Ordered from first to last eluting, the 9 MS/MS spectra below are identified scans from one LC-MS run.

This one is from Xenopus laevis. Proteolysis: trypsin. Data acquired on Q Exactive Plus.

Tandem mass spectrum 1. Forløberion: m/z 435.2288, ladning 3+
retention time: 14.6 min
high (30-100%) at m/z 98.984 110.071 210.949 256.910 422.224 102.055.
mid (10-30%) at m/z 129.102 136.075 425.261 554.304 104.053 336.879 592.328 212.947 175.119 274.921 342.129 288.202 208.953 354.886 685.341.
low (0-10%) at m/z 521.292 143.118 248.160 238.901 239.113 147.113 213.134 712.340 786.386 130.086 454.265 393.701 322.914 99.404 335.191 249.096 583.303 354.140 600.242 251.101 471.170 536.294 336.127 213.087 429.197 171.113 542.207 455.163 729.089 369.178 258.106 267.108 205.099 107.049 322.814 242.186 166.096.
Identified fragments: 147.113 is y_1 +K, 248.160 is y_2 +T, 335.191 is y_3 +S, 422.224 is y_4 +S, 521.292 is y_5 +V, 592.328 is y_6 +A, 242.186 is b_2 +KL, 454.265 is b_4 +PD, 583.303 is b_5 +E, 129.102 is y_1-H2O, 130.086 is y_1-NH3, 102.055 is imm. E
Peptide: KLPDEEAVSSTK 0.90

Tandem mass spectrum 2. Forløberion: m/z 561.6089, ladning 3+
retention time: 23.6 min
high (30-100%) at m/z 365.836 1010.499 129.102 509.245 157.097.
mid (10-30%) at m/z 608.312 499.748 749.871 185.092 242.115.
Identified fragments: 509.245 is y_5, 608.312 is y_6 +V, 1010.499 is y_10, 749.871 is y_15++, 185.092 is b_2 +SP, 242.115 is b_3 +G, 157.097 is a_2
Peptide: SPGESSKPSAFVGGGYR 0.90
Protein match: NSFL1 cofactor p47 (nsfl1c.L, Q7ZYT4)

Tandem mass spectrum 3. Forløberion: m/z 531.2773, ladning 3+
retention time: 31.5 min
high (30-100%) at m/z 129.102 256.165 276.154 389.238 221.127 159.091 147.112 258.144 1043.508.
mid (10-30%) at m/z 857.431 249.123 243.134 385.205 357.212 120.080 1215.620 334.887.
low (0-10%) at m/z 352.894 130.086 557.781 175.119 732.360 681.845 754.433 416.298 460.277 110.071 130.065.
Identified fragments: 147.112 is y_1 +K, 416.298 is y_3 +LR, 754.433 is y_6 +NSH, 857.431 is y_7 +C, 1043.508 is y_8 +W, 557.781 is y_9++ +A, 1215.620 is y_10 +T, 681.845 is y_11++ +F, 732.360 is y_12++ +T, 129.102 is y_1-H2O, 130.086 is y_1-NH3, 110.071 is imm. H, 120.080 is imm. F, 159.091 is imm. W
Peptide: KTFTAWCNSHLRK 0.99

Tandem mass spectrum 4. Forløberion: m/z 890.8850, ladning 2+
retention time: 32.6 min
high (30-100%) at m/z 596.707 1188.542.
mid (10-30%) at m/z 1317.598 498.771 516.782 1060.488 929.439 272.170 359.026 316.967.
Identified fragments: 272.170 is y_2 +PR, 929.439 is y_8, 1060.488 is y_9 +M, 1188.542 is y_10 +Q, 1317.598 is y_11 +E
Peptide: SGSMTEQMTNEQNAPR 0.90
Protein match: MGC83495 protein (vwa5a.2.L, Q6IND5)

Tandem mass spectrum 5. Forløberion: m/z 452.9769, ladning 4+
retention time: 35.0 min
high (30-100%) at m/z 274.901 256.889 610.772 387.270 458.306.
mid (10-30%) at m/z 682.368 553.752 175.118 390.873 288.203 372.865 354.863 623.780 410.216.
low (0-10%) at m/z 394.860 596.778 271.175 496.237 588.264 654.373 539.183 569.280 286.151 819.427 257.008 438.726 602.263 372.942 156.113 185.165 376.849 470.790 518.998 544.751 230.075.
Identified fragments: 175.118 is y_1 +R, 288.203 is y_2 +I, 387.270 is y_3 +V, 458.306 is y_4 +A, 286.151 is b_2 +RE, 569.280 is b_4 +PW, 682.368 is b_5 +L, 819.427 is b_6 +H, 410.216 is b_6++, 438.726 is b_7++ +G, 496.237 is b_8++ +D, 553.752 is b_9++ +D, 610.772 is b_10++ +N, 271.175 is y_2-NH3, 544.751 is b_9-H2O++, 602.263 is b_10-NH3++, 654.373 is a_5, 230.075 is int DN
Peptide: REPWLHGDDNMAVIR 0.99

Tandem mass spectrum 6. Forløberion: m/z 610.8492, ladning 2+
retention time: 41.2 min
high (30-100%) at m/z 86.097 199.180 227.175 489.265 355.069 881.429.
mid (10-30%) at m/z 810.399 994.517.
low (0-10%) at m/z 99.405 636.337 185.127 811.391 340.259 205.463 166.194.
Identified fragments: 489.265 is y_5, 636.337 is y_6 +F, 810.399 is y_8 +SS, 881.429 is y_9 +A, 994.517 is y_10 +L, 227.175 is b_2 +IL, 340.259 is b_3 +L, 199.180 is a_2, 185.127 is int LA, 86.097 is imm. L/I
Peptide: ILLASSFPSGTK 0.90

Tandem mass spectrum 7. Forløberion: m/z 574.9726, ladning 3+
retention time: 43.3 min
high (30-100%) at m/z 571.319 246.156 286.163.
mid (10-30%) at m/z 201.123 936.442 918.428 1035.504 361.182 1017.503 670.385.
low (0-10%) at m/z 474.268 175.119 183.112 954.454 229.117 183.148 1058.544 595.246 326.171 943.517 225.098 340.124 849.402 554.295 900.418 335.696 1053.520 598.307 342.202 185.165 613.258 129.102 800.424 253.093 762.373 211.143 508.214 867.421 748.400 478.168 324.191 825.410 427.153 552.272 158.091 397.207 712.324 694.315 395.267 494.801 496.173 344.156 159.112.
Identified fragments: 175.119 is y_1 +R, 246.156 is y_2 +A, 361.182 is y_3 +D, 474.268 is y_4 +L, 571.319 is y_5 +P, 286.163 is y_5++, 670.385 is y_6 +V, 335.696 is y_6++, 943.517 is y_9 +SSV, 1058.544 is y_10 +D, 598.307 is y_11++ +H, 229.117 is b_2 +EV, 342.202 is b_3 +L, 867.421 is b_8, 954.454 is b_9 +S, 1053.520 is b_10 +V, 158.091 is y_1-NH3, 344.156 is y_3-NH3, 554.295 is y_5-NH3, 324.191 is b_3-H2O, 762.373 is b_7-H2O, 849.402 is b_8-H2O, 936.442 is b_9-H2O, 1035.504 is b_10-H2O, 201.123 is a_2, 183.148 is int PL-CO, 211.143 is int PL, 225.098 is int SH, 253.093 is int HD, 326.171 is int PLD, 340.124 is int SHD, 397.207 is int PLDA
Peptide: EVLVSHDSSVVPLDAR 0.99

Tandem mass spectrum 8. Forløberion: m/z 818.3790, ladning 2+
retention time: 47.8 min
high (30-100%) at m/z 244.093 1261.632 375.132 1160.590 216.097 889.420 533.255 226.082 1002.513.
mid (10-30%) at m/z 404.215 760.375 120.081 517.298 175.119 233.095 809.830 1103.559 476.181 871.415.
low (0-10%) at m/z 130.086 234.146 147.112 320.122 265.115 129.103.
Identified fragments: 147.112 is y_1 +K, 404.215 is y_3 +QE, 533.255 is y_4 +E, 760.375 is y_6 +NL, 889.420 is y_7 +E, 1002.513 is y_8 +I, 1103.559 is y_9 +T, 1160.590 is y_10 +G, 1261.632 is y_11 +T, 244.093 is b_2 +NE, 375.132 is b_3 +M, 476.181 is b_4 +T, 129.103 is y_1-H2O, 130.086 is y_1-NH3, 871.415 is y_7-H2O, 226.082 is b_2-H2O, 216.097 is a_2, 233.095 is int MT
Peptide: NEMTGTIENLEQEK 0.99

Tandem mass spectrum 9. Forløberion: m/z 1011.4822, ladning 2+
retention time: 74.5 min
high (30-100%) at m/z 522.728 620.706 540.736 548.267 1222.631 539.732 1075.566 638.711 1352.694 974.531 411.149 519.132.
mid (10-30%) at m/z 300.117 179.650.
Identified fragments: 548.267 is y_5, 974.531 is y_9, 1075.566 is y_10 +T, 1222.631 is y_11 +F, 300.117 is b_3 +DPS, 411.149 is b_4-H2O
Peptide: DPSEELEFTAEILSQDAK 0.90